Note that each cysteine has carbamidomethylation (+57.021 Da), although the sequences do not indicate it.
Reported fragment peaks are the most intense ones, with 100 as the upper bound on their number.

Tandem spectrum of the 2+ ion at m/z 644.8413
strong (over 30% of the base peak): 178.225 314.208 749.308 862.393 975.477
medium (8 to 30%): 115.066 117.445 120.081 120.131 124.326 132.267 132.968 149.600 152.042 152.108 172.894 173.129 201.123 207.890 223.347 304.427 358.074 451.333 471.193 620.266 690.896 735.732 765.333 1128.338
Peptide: SIILIESDENR
ID confidence: secure
Molecular formula: C54H93N15O21
Calculated monoisotopic mass: 1287.6670 Da
Matched intensity: 37%
From protein: DNA repair protein rhp16, putative (PBANKA_1463700, A0A509AWK1)
Precursor neutral mass: 1287.668 Da
Peak identities: 173.13 a2; 201.12 b2; 314.21 b3; 620.27 y5; 749.31 y6; 862.39 y7; 975.48 y8

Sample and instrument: Organism: Plasmodium berghei ANKA. Enzyme used for proteolysis: trypsin. Mass spectrometer: Orbitrap Fusion Lumos.